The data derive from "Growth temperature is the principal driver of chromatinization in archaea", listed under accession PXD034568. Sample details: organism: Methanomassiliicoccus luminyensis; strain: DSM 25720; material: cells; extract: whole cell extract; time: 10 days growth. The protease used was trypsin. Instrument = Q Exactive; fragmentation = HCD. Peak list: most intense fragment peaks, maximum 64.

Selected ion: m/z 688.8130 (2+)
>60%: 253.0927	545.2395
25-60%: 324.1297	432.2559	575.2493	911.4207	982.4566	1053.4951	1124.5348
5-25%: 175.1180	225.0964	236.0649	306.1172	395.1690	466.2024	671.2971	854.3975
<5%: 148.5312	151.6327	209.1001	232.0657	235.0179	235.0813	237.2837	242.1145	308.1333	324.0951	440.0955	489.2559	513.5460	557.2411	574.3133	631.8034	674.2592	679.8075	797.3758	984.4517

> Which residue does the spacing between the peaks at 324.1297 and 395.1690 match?
Gap of 71.0393 observed, consistent with residue mass 71.0371 for alanine (A).

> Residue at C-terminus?
It is arginine (R).

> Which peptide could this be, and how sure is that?
DHAAAGGSYDTGVR, probability 99%

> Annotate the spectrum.
- 175.1180: y1
- 432.2559: y4
- 797.3758: y7
- 854.3975: y8
- 911.4207: y9
- 982.4566: y10
- 1053.4951: y11
- 1124.5348: y12
- 253.0927: b2
- 324.1297: b3
- 395.1690: b4
- 466.2024: b5
- 235.0813: b2-H2O
- 306.1172: b3-H2O
- 225.0964: a2
- 679.8075: prec-H2O^2

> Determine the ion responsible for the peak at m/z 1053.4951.
The identity of the m/z 1053.4951 peak is y11: the last 11 residues (AAGGSYDTGVR), charge 1+.

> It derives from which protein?
Lysine--tRNA ligase (lysK, R9TB33, Methanomassiliicoccus intestinalis), residues 232 to 245; number of other genes with the same peptide: 1.

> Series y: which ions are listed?
y1, y4, y7, y8, y9, y10, y11 and y12.

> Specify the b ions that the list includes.
b2, b3, b4 and b5.